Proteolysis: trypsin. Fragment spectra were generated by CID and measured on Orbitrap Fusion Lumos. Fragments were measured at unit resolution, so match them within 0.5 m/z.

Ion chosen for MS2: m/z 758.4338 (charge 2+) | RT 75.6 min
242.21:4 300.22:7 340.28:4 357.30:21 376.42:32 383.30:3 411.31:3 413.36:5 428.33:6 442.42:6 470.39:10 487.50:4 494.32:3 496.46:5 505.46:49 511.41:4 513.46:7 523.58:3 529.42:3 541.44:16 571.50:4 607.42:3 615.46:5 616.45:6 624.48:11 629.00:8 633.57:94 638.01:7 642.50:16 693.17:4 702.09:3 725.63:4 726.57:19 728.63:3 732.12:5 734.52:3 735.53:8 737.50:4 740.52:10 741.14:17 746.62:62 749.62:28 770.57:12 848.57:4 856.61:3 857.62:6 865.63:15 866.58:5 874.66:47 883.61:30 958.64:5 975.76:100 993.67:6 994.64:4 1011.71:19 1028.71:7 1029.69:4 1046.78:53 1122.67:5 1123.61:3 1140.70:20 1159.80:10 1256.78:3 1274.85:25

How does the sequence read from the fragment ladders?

At charge 2+, a precursor m/z of 758.4338 gives a neutral mass of 1514.853 Da.

Series: y; read from: C-terminus; start: water plus a proton (19.018):
y1 376.42: +357.40 = K(+229.16)
y2 505.46: +129.04 = E
y3 633.57: +128.11 = Q
y4 746.62: +113.05 = L/I
y5 874.66: +128.04 = Q
y6 975.76: +101.10 = T
y7 1046.78: +71.02 = A
y8 1159.80: +113.02 = L/I
y9 1274.85: +115.05 = D
What is left from the last y ion to MH+: 241.01 = maybe L/I + Q; order not shown

b series from the N-terminal end, starting value H+ (1.007):
b2 242.21: +241.20 = maybe L/I + Q; order not shown
b3 357.30: +115.09 = D
b4 470.39: +113.09 = L/I
b5 541.44: +71.05 = A
b6 642.50: +101.06 = T
b7 770.57: +128.07 = Q
b8 883.61: +113.04 = L/I
b9 1011.71: +128.10 = Q
b10 1140.70: +128.99 = E
The last b ion falls 357.15 short of MH+ minus water, which corresponds to K(+229.16)

Sequence with mass gaps: {241.20}DLATQLQEK(tmt). L is written for L/I.

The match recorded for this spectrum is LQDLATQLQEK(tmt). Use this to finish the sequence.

241.20: LQ, 241.143 by calculation
The whole peptide comes to 1514.851 Da, against 1514.853 measured.

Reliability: almost certain, 99%
Fragment annotation:
m/z 242.21: b2
m/z 340.28: b3-NH3
m/z 357.30: b3
m/z 376.42: y1
m/z 442.42: a4
m/z 470.39: b4
m/z 487.50: y2-H2O
m/z 505.46: y2
m/z 513.46: a5
m/z 541.44: b5
m/z 615.46: y3-H2O
m/z 616.45: y3-NH3
m/z 624.48: b6-H2O
m/z 633.57: y3
m/z 638.01: y9²⁺
m/z 642.50: b6
m/z 702.09: y10²⁺
m/z 728.63: y4-H2O
m/z 746.62: y4
m/z 749.62: p-H2O²⁺
m/z 770.57: b7
m/z 856.61: y5-H2O
m/z 857.62: y5-NH3
m/z 865.63: b8-H2O
m/z 874.66: y5
m/z 883.61: b8
m/z 958.64: y6-NH3
m/z 975.76: y6
m/z 993.67: b9-H2O
m/z 1011.71: b9
m/z 1028.71: y7-H2O
m/z 1046.78: y7
m/z 1122.67: b10-H2O
m/z 1140.70: b10
m/z 1159.80: y8
m/z 1256.78: y9-H2O
m/z 1274.85: y9